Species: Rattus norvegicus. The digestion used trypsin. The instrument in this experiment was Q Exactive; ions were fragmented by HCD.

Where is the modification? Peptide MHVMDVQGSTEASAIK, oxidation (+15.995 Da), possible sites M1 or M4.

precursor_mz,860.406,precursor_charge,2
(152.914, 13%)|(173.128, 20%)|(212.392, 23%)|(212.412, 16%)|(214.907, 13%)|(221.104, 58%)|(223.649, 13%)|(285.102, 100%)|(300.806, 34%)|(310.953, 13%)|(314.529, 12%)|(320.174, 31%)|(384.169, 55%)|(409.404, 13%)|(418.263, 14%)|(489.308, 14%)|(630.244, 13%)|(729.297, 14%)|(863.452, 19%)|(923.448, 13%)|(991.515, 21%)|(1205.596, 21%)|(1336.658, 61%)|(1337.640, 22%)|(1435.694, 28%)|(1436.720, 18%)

The modification is placed on M1, which gives M(+15.99)HVMDVQGSTEASAIK. The assignment to M1 agrees with b_2 at 285.102, b_3 at 384.169 and y_13 at 1336.658, while the assignment to M4 does not.

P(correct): 99%
What each peak is:
285.10	b_2
1336.66	y_13
221.10	b_2-CH4SO
384.17	b_3
320.17	b_3-CH4SO
1435.69	y_14
991.52	y_10
1205.60	y_12
863.45	y_9
489.31	y_5
729.30	b_6
418.26	y_4
630.24	b_5